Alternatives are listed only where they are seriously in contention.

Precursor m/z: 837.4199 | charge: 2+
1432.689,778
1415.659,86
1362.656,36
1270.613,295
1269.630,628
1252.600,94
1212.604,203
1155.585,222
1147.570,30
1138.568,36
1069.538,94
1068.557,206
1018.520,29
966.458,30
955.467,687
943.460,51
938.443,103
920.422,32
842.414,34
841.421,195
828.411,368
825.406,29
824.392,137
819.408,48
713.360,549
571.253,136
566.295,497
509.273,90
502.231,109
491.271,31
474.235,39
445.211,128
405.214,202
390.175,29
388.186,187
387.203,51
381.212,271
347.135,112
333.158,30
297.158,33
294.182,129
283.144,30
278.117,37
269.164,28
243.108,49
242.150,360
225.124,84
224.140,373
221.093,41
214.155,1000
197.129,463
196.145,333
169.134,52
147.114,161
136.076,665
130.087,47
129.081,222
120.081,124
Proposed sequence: QLYGGSINQFGQSFK
Estimated confidence: 0.99
Precursor mass error: +2.6 ppm
Intensity explained: 81%
Backbone bonds with an ion: 13 of 14
Protein match: O-succinylhomoserine sulfhydrylase (BruAb1_0807, Q57DV9)
Protein's organism: Brucella abortus
Precursor neutral mass: 1672.825 Da
Fragment ions: {"a2": 214.155, "y13": 1432.689, "y8": 955.467, "imm(Y)": 136.076, "y12": 1269.630, "y6": 713.360, "y5": 566.295, "b2-H2O": 224.140, "p-H2O(2+)": 828.411, "b2": 242.150, "y3": 381.212, "y10": 1155.585, "y9": 1068.557, "y11": 1212.604, "b3": 405.214, "y7": 841.421, "b3-NH3": 388.186, "y1": 147.114, "y7-NH3": 824.392, "y2": 294.182, "b4-NH3": 445.211, "imm(F)": 120.081, "b5-NH3": 502.231, "y8-NH3": 938.443, "y12-NH3": 1252.600, "y4": 509.273, "y13-NH3": 1415.659, "b2-NH3": 225.124, "b3-H2O": 387.203, "b9-H2O": 943.460, "NQ internal": 243.108, "y1-NH3": 130.087, "YG internal": 221.093, "y10-NH3": 1138.568, "b13-H2O": 1362.656, "b11-H2O": 1147.570, "QFG internal": 333.158, "NQF internal": 390.175}

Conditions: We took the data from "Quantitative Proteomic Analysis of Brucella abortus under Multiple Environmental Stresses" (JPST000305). The biological source of the sample is Brucella abortus. Recorded for this sample: strain: 104-M; material: cells. Proteolytic enzyme: trypsin. The instrument was Q Exactive.